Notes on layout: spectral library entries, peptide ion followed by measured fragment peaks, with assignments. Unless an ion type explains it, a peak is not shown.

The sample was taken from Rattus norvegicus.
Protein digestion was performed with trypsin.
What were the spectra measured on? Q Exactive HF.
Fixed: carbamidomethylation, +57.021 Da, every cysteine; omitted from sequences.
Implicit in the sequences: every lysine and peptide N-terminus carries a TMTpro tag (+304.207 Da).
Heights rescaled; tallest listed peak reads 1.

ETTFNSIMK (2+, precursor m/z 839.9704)
[305.215,0.433] (cleaved tag)
[406.263,0.165] (a1)
[434.257,0.905] (b1)
[451.320,1.000] (y1)
[535.305,0.193] (b2)
[582.361,0.530] (y2)
[636.353,0.264] (b3)
[695.445,0.200] (y3)
[782.477,0.297] (y4)
[783.422,0.234] (b4)
[896.521,0.258] (y5)
[897.464,0.407] (b5)
[966.483,0.223] (b6-18)
[984.497,0.461] (b6)
[1043.591,0.227] (y6)
[1069.586,0.143] (a7)
[1079.572,0.235] (b7-18)
[1097.581,0.432] (b7)
[1144.636,0.118] (y7)
[1228.618,0.339] (b8)
[1245.673,0.274] (y8)
Confidence: near certain, 99%

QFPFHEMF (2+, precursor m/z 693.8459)
[110.071,1.000] (imm(H))
[120.081,0.227] (imm(F))
[239.114,0.051] (int HE-28)
[267.109,0.095] (int HE)
[305.214,0.123] (cleaved tag)
[433.273,0.236] (b1)
[511.230,0.036] (int PFHE)
[563.229,0.043] (y4)
[580.341,0.414] (b2)
[677.394,0.088] (b3)
[796.468,0.238] (a4)
[807.350,0.035] (y6)
[824.463,0.729] (b4)
[933.527,0.167] (a5)
[961.522,0.180] (b5)
[1062.569,0.043] (a6)
[1090.564,0.135] (b6)
Confidence: near certain, 98%